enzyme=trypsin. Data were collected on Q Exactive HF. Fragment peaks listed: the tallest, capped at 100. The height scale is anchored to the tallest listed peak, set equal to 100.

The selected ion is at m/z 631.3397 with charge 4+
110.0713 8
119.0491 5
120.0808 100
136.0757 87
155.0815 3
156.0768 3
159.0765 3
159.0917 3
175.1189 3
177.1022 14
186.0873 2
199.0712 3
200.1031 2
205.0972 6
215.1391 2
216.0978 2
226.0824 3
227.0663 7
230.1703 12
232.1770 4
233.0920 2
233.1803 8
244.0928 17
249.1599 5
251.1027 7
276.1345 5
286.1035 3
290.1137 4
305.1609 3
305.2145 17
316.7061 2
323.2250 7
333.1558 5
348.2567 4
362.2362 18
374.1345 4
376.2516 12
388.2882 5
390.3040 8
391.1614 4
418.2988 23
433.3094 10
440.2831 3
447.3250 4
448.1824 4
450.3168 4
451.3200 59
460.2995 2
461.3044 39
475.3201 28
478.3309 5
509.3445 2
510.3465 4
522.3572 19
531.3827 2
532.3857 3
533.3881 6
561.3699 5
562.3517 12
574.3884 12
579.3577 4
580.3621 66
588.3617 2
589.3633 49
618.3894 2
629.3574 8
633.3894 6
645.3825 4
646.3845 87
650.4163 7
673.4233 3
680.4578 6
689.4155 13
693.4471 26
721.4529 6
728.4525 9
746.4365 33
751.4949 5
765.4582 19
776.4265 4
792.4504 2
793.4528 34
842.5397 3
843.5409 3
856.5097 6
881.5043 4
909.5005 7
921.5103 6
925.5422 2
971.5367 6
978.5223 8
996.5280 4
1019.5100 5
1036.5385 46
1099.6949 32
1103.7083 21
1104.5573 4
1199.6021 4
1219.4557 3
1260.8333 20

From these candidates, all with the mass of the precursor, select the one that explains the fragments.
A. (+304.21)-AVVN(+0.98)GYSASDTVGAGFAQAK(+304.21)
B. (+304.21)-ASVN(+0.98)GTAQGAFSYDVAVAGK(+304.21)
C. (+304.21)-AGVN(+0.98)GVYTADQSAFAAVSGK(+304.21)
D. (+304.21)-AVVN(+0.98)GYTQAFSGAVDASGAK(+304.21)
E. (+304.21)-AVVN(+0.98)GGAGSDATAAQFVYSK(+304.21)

A

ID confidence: 99%
Matched peaks:
  120.0808 immonium F
  136.0757 immonium Y
  451.3200 y(1)
  746.4365 b(5)
  475.3201 b(2)
  522.3572 y(2)
  305.2145 whole tag
  689.4155 b(4)
  574.3884 b(3)
  376.2516 b(1)
  433.3094 y(1)-H2O
  978.5223 b(7)-H2O
  909.5005 b(6)
  650.4163 y(3)
  721.4529 y(4)
  633.3894 y(3)-NH3
  276.1345 int. AGF
  333.1558 int. GAGF
  881.5043 a(6)
  996.5280 b(7)
  447.3250 a(2)
  348.2567 a(1)
  925.5422 y(6)
  186.0873 int. GAG